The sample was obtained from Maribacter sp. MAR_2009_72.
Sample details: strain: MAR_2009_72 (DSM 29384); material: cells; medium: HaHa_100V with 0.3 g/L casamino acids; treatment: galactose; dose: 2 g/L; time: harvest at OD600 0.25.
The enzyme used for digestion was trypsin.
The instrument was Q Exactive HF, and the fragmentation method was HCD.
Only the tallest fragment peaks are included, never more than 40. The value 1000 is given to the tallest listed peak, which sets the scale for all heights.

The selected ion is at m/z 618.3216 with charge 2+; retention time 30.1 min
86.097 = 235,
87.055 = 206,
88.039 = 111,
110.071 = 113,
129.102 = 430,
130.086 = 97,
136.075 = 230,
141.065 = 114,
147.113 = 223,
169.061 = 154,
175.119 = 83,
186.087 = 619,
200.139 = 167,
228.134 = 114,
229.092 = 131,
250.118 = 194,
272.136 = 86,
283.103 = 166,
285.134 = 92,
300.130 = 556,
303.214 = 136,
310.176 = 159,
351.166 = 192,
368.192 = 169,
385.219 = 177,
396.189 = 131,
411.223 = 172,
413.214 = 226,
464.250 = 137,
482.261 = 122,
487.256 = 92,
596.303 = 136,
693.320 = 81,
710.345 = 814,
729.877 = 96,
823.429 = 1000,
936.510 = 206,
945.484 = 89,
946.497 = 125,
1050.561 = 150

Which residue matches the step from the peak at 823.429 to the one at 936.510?
Between the peaks lies a gap of 113.081, matching leucine or isoleucine (L/I), for which the residue mass is 113.084.

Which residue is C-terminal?
Lysine, written K.

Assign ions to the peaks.
imm(L/I) 86.097
imm(N) 87.055
y1-H2O 129.102
y1-NH3 130.086
imm(Y) 136.075
y1 147.113
b2-NH3 169.061
b2 186.087
internal-NL-CO 200.139
internal-NL 228.134
internal-NN 229.092
a3 272.136
b3-NH3 283.103
b3 300.130
y2 310.176
a4 385.219
b4-NH3 396.189
y3 411.223
b4 413.214
y4-H2O 464.250
y4 482.261
y5 596.303
y6-NH3 693.320
y6 710.345
y7 823.429
y8 936.510
y9 1050.561

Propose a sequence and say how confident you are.
ANNLINNATYK (confidence 99%)

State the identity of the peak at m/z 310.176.
m/z 310.176 is assigned as y2, that is, the last 2 residues (YK), charge 1+.

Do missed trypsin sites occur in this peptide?
None present.

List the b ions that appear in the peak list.
b2, b3 and b4.

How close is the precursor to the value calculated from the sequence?
Calculated m/z 618.3226 implies an error of -1.6 ppm.